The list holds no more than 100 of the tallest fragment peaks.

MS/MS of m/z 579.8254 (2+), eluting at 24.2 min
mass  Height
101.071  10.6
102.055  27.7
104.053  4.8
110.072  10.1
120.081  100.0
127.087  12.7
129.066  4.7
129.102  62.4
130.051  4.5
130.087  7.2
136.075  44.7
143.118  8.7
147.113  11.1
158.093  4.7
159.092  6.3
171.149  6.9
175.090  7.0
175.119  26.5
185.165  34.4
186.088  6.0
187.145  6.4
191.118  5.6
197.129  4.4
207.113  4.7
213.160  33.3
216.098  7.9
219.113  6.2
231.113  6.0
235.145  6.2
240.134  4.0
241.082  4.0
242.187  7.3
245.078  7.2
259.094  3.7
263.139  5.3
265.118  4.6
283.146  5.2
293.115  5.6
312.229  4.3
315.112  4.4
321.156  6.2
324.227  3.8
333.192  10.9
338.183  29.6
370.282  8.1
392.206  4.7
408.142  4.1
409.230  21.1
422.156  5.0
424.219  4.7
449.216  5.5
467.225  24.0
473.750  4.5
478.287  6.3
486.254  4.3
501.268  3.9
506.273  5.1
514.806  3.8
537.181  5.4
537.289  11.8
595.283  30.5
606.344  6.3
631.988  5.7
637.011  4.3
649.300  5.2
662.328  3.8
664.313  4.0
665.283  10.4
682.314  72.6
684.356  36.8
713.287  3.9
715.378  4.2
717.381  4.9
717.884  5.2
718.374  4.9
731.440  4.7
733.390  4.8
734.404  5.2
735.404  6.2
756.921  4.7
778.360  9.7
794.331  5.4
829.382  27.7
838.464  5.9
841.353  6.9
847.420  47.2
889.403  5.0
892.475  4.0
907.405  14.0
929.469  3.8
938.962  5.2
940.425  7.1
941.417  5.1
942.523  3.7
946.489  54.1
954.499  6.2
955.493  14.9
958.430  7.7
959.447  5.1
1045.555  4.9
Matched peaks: 120.08 immonium F, 946.49 y7, 847.42 y6, 136.08 immonium Y, 684.36 y5, 185.17 a2, 213.16 b2, 175.12 y1, 409.23 y3, 537.29 y4, 101.07 immonium Q, 110.07 immonium H, 1045.56 y8, 733.39 b6-NH3, 158.09 y1-NH3, 424.22 y6²⁺, 392.21 y3-NH3, 473.75 y7²⁺, 312.23 b3, 929.47 y7-NH3
Candidates, best first:
* LVVYFQPHR, 0.99
Elemental formula: C56H83N15O12
Calculated mass: 1157.6346 Da
Mass error: +1.5 ppm
Bond coverage: 7 of 8
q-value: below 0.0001
Protein: Multifunctional fusion protein (murB, B2UPW2)
Species: Akkermansia muciniphila
Neutral mass: 1157.636 Da
Probable second peptide in the scan: LKDEYEEFSQEYR [z=3] - 242.19 b2, 338.18 y2, 467.23 y3, 486.25 b4, 595.28 y4, 682.31 y5, 778.36 b6, 829.38 y6, 907.41 b7, 958.43 y7

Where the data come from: The origin of the sample is Akkermansia muciniphila ATCC BAA-835. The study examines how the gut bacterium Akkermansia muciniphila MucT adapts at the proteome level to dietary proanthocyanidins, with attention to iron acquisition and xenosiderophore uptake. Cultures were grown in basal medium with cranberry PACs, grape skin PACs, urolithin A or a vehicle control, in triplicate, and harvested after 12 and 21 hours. Conditions of this sample: strain: MucT (ATCC BAA-835); material: cells; medium: basal medium; treatment: vehicle control; time: 12 h. The digestion used trypsin. Note that the data were acquired on Orbitrap Exploris 480 with HCD fragmentation.